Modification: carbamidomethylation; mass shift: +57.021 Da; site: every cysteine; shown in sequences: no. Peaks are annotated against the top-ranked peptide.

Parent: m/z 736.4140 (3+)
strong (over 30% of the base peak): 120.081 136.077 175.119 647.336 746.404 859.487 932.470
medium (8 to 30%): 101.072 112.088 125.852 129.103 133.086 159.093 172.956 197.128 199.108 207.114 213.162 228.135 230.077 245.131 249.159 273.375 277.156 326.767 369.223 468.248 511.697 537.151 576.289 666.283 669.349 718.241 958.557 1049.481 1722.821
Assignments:
  101.07 Q immonium
  112.09 R-NH3 immonium
  175.12 y1
  468.25 int(PELQ)
  647.34 y5
  746.40 y6
  859.49 y7
  958.56 y8
Ranked matches: {"LLQAGGELPELQVLVETIER": 0.90}
Molecular formula: C98H167N25O32; Precursor error: -0.3 ppm; Share of listed intensity explained: 40%; Residues whose order the peaks leave open: L1-Q12, E16-E19

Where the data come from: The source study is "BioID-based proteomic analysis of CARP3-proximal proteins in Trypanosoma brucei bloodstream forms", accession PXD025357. The sample originates from Trypanosoma brucei. Recorded for this sample: material: cells; time: bloodstream form. The peptides result from digestion with trypsin. The data come from Q Exactive. Processing: isotope clusters collapsed and converted to charge 1; other peaks left as measured.